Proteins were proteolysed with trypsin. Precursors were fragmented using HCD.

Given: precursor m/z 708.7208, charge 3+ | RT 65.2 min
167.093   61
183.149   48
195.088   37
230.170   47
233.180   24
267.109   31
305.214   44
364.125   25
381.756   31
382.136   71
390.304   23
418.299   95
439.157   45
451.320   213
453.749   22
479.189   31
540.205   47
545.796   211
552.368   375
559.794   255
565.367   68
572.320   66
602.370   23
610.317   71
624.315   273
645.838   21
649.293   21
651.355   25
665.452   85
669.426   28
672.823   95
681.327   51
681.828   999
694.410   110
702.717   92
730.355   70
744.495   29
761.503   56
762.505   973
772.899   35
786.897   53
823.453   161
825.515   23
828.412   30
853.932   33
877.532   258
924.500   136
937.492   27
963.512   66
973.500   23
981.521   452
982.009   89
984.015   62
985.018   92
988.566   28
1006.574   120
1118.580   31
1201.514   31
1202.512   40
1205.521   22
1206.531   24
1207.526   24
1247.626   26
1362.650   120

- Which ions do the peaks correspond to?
  451.320 → y1
552.368 → y2
665.452 → y3
762.505 → y4
381.756 → y4^2
877.532 → y5
1006.574 → y6
572.320 → y7^2
651.355 → y9^2
853.932 → y12^2
418.299 → b1
565.367 → b2
694.410 → b3
823.453 → b4
924.500 → b5
981.521 → b6
1118.580 → b7
559.794 → b7^2
1247.626 → b8
624.315 → b8^2
1362.650 → b9
681.828 → b9^2
730.355 → b10^2
786.897 → b11^2
744.495 → y4-H2O
988.566 → y6-H2O
963.512 → b6-H2O
672.823 → b9-H2O^2
828.412 → b12-H2O^2
390.304 → a1
702.717 → p-H2O^3
167.093 → internal GH-CO
195.088 → internal GH
267.109 → internal HE
364.125 → internal HED-H2O
382.136 → internal HED
439.157 → internal GHED
479.189 → internal HEDP
305.214 → intact tag

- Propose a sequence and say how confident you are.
  [+304.2071]-LFEETGHEDPITK[+304.2071] (very strong)

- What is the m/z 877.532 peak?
  For m/z 877.532, the assignment is y5: the last 5 residues (DPITK), charge 1+.

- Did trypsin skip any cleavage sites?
  It has none.

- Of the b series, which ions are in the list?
  b1, b2, b3, b4, b5, b6, b7, b8, b9, b10 and b11.

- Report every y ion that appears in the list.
  y1, y2, y3, y4, y5, y6, y7, y9 and y12.